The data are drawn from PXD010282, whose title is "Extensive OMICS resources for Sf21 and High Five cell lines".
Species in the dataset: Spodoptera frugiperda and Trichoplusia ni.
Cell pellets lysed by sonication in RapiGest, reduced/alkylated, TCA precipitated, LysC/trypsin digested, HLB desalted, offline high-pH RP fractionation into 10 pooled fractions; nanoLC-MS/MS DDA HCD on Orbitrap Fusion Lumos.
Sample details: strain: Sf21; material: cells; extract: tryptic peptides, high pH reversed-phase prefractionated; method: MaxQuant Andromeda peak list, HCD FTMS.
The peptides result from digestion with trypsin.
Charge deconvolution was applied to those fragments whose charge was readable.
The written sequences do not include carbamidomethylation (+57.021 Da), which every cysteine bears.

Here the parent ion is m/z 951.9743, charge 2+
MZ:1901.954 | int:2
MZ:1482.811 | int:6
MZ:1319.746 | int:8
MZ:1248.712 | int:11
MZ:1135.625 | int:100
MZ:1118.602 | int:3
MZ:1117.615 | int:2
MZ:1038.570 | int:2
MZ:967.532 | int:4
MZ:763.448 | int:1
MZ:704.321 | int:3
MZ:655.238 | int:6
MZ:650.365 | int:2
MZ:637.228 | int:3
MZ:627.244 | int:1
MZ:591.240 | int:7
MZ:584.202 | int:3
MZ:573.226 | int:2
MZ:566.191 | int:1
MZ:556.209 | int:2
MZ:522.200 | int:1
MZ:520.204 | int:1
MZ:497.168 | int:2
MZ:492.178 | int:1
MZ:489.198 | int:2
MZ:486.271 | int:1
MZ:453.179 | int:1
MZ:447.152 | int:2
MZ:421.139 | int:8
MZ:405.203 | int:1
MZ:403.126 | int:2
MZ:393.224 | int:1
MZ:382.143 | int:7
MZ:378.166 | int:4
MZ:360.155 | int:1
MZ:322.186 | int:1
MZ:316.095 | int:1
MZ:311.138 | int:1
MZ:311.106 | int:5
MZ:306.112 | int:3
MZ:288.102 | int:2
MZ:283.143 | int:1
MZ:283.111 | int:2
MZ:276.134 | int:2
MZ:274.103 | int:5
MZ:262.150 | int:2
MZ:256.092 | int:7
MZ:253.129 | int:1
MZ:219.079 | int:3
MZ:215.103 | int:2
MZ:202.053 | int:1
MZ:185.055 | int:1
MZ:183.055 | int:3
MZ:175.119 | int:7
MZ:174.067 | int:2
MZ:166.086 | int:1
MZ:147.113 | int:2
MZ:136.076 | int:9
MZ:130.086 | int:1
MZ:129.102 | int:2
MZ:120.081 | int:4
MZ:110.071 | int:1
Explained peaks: 1135.625: y11, 1248.712: y12, 136.076: imm(Y), 421.139: b4, 1319.746: y13, 175.119: y1, 382.143: int AM[+15.9949]Y, 591.240: b6-CH4SO, 256.092: b3-H2O, 1482.811: y14, 655.238: b6, 274.103: b3, 311.106: int M[+15.9949]Y, 120.081: imm(F), 967.532: y9, 637.228: b6-H2O, 584.202: b5, 219.079: int AM[+15.9949], 1118.602: y11-NH3, 306.112: int SAM[+15.9949], 704.321: b7-CH4SO, 403.126: b4-H2O, 276.134: int AGF, 283.111: int M[+15.9949]Y-CO, 288.102: int SAM[+15.9949]-H2O, 650.365: y6, 1117.615: y11-H2O, 556.209: a5, 1038.570: y10, 185.055: b2-H2O, 453.179: int AM[+15.9949]YA, 763.448: y7, 566.191: b5-H2O, 627.244: a6, 393.224: y3, 486.271: int PAGFL, 520.204: b5-CH4SO, 322.186: y2
Proposed sequence: DSAM[+15.9949]YAIPAGFLSGLAFR
Reliability: 99%
Matched intensity: 86% | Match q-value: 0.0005 | Neutral mass: 1901.934 Da | Residues whose order the peaks leave open: D1-A3, G10-F11, S13-L15